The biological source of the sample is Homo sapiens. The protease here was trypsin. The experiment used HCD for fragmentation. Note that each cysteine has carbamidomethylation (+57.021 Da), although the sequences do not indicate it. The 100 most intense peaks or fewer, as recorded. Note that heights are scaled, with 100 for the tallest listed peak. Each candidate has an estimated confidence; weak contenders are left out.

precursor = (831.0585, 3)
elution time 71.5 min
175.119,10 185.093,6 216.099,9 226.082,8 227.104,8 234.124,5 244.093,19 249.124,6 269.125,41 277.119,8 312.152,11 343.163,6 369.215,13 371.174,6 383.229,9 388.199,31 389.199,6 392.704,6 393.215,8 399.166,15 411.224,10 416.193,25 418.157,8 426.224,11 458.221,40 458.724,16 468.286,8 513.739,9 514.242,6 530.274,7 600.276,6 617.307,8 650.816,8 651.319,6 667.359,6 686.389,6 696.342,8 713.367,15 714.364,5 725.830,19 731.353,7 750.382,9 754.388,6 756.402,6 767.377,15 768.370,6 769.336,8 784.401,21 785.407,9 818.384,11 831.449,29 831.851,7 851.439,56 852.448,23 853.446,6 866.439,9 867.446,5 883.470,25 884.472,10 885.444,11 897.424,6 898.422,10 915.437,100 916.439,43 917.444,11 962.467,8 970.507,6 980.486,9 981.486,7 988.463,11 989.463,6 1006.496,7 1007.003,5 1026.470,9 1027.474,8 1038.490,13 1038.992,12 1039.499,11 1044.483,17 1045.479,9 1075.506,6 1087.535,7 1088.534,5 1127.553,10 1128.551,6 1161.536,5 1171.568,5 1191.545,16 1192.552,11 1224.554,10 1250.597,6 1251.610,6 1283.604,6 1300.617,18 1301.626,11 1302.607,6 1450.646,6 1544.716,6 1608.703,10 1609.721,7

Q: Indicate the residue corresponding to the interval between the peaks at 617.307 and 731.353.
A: The two peaks differ by 114.046; this matches asparagine (N), residue mass 114.043.

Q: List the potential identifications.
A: PGNFPSLAVSSNEFEPSNSHM(+15.99)VK
Probability correct: 0.99

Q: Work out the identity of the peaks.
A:
y3 +M(+15.99)VK 393.215
y4 +H 530.274
y5 +S 617.307
y6 +N 731.353
y7 +S 818.384
y8 +P 915.437
y8²⁺ 458.221
y9 +E 1044.483
y10 +F 1191.545
y14 1608.703
y19²⁺ 1038.490
b3 +PGN 269.125
b4 +F 416.193
b6 +PS 600.276
b7 +L 713.367
b8 +A 784.401
b9 +V 883.470
b10 +S 970.507
b12 +SN 1171.568
b13 +E 1300.617
y7-CH4SO 754.388
y8-CH4SO 851.439
y8-H2O 897.424
y8-NH3 898.422
y8-CH4SO²⁺ 426.224
y9-CH4SO 980.486
y9-H2O 1026.470
y9-H2O²⁺ 513.739
y10-CH4SO 1127.553
y19-CH4SO²⁺ 1006.496
b4-NH3 399.166
b7-NH3 696.342
b8-NH3 767.377
b9-NH3 866.439
b13-NH3 1283.604
a4 388.199
a8 756.402
int. PS 185.093
int. NE-CO 216.099
int. NE-H2O 226.082
int. EP 227.104
int. NE 244.093
int. EF-CO 249.124
int. EF 277.119
int. PSLA 369.215
int. SSNE 418.157
int. PSLAV 468.286
a4 isotope 389.199
y8²⁺ isotope 458.724
y9-H2O²⁺ isotope 514.242
b7 isotope 714.364
b8 isotope 785.407
y8-CH4SO isotope 852.448
y8-CH4SO 2nd isotope 853.446
b9-NH3 isotope 867.446
b9 isotope 884.472
y8 isotope 916.439
y8 2nd isotope 917.444
y9-CH4SO isotope 981.486
y19-CH4SO²⁺ isotope 1007.003
y9-H2O isotope 1027.474
y19²⁺ isotope 1038.992
y19²⁺ 2nd isotope 1039.499
y9 isotope 1045.479
y10-CH4SO isotope 1128.551
y10 isotope 1192.552
b13 isotope 1301.626

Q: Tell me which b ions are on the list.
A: b3, b4, b6, b7, b8, b9, b10, b12 and b13.

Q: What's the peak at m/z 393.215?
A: Peak m/z 393.215 -> y3: the last 3 residues (MVK), charge 1+.

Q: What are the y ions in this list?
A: y3, y4, y5, y6, y7, y8, y9, y10, y14 and y19.